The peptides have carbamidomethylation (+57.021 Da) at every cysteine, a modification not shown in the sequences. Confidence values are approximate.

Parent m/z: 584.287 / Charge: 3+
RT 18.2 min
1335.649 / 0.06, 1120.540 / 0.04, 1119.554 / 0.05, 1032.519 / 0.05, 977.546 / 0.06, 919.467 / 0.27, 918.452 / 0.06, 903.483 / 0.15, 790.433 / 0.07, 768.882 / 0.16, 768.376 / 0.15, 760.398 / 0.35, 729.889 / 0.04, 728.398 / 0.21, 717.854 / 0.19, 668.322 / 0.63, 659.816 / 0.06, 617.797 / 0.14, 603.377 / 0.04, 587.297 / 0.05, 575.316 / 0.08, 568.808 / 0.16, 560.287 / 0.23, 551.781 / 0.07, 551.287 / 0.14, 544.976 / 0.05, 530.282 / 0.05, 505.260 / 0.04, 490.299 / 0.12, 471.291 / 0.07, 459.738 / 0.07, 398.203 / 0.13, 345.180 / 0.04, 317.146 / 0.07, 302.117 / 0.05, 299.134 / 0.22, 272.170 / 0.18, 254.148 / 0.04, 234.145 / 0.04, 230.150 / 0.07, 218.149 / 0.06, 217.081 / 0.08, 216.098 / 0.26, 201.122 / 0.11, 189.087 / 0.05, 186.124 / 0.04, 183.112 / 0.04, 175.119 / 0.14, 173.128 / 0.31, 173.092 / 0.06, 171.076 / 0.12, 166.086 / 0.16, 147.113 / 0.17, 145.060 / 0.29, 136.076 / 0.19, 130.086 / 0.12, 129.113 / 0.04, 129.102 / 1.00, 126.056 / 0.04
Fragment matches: 147.113 y1 +K, 234.145 y2 +S, 490.299 y4 +KQ, 603.377 y5 +I, 903.483 y8 +GNE, 1032.519 y9 +E, 1119.554 y10 +S, 560.287 y10++, 617.797 y11++ +D, 1335.649 y12 +T, 668.322 y12++, 717.854 y13++ +V, 768.376 y14++ +T, 145.060 b2 +SG, 216.098 b3 +A, 317.146 b4 +T, 129.102 y1-H2O, 130.086 y1-NH3, 345.180 y3-NH3, 173.092 y3-NH3++, 551.287 y10-H2O++, 551.781 y10-NH3++, 659.816 y12-NH3++, 299.134 b4-H2O, 398.203 b5-H2O, 173.128 int(TV-CO), 183.112 int(TV-H2O), 189.087 int(TD-CO), 201.122 int(TV), 217.081 int(TD), 768.882 y14++ M+1
Shortlist:
* SGATVTDSEGNEIKQSK, very high
Elemental formula: C70H119N21O31
Calculated mass: 1749.8381 Da
Bond coverage: 12 of 16
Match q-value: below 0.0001
Protein match: Uncharacterized protein (107980454, A0A7M7QVB9)
Location: 610-626
Taxon: Nasonia vitripennis
Order taken from the database: S1-G2, G10-E12, K14-Q15

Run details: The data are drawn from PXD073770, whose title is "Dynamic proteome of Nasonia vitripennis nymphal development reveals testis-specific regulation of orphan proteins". The sample derives from Nasonia vitripennis. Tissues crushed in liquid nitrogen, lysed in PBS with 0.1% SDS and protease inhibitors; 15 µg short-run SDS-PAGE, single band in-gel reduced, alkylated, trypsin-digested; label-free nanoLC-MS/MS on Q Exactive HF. Proteins were subjected to digestion with trypsin. Data acquired on Q Exactive HF.